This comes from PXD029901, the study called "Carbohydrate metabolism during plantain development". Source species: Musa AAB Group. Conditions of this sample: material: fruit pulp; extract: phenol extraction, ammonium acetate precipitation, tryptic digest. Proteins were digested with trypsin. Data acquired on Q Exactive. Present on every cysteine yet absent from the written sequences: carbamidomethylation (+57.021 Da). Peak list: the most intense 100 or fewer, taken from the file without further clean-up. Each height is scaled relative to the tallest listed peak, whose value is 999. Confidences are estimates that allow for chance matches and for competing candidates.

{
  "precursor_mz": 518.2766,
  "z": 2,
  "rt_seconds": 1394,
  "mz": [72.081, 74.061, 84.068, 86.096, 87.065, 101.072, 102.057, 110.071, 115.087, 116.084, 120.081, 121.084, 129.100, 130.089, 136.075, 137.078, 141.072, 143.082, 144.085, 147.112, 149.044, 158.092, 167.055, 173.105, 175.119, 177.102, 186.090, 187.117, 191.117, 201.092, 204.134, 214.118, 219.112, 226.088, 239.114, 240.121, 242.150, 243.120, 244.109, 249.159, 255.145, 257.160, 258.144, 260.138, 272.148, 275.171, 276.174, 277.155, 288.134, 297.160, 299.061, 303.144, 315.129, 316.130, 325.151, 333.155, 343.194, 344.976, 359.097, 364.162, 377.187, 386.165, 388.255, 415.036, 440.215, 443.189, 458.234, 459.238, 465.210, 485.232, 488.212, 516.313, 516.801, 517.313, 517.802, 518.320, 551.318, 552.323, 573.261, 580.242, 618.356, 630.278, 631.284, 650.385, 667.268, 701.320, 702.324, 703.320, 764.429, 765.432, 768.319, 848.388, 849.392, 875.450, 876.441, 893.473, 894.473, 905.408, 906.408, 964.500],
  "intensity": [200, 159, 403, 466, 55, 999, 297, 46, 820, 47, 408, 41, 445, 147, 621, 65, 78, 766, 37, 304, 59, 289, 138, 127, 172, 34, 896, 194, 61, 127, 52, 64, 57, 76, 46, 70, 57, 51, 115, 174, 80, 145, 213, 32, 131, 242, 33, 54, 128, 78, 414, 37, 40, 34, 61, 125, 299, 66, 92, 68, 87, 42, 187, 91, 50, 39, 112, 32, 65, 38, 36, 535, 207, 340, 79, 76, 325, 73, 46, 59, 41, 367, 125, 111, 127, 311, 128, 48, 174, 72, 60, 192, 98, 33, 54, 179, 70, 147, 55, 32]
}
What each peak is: y1 = 147.112, y2 = 275.171, y3 = 388.255, y4 = 551.318, y5 = 650.385, y6 = 764.429, y7 = 893.473, y8 = 964.500, b2 = 143.082, b4 = 386.165, b5 = 485.232, y1-H2O = 129.100, y2-H2O = 257.160, y2-NH3 = 258.144, y7-NH3 = 876.441, a2 = 115.087, AEN internal = 315.129, V immonium = 72.081, L/I immonium = 86.096, Q immonium = 101.072, Y immonium = 136.075, Y immonium iso1 = 137.078, b2 iso1 = 144.085, y2 iso1 = 276.174, y4 iso1 = 552.323, y6 iso1 = 765.432, y7 iso1 = 894.473
First choice: AAENVYIQK, 99%
Share of listed intensity explained: 41% | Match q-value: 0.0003 | Order not shown by the fragments: none